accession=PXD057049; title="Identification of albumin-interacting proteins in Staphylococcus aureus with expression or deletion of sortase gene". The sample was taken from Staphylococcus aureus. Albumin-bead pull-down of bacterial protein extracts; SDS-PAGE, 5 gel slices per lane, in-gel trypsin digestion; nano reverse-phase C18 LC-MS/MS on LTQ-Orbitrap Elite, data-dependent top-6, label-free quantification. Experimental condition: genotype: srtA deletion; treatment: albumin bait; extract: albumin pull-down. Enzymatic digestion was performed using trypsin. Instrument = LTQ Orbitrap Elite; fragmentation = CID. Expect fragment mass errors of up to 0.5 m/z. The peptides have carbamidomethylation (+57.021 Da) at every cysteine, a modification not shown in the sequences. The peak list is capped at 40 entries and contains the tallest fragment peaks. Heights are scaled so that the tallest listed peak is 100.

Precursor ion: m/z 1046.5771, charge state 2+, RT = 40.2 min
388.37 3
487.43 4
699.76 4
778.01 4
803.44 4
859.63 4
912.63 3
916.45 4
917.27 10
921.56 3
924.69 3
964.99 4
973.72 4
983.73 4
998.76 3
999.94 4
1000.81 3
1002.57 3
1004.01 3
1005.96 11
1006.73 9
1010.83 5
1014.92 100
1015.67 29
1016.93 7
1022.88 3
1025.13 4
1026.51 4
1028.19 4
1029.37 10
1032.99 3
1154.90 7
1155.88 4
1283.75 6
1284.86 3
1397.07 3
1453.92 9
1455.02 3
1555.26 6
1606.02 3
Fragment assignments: 388.37: y(4) | 487.43: y(5) | 699.76: y(7) | 859.63: y(16)²⁺ | 912.63: y(9) | 921.56: b(8)-NH3 | 1022.88: y(10)-H2O | 1154.90: y(11) | 1155.88: y(11)+i | 1283.75: y(12) | 1284.86: y(12)+i | 1397.07: y(13) | 1453.92: y(14) | 1455.02: y(14)+i | 1555.26: y(15) | 1606.02: b(14)
Sequences that fit:
1) M[Oxidation]LNYTGLENKNVLVVGLAK (prob. 99%)
Molecular formula: C93H158N24O28S
Bond coverage: 10 of 18
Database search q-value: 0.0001
Precursor neutral mass: 2091.140 Da
Residues whose order the peaks leave open: M1-N3, N9-K10, N11-V12, L13-V14, G16-K19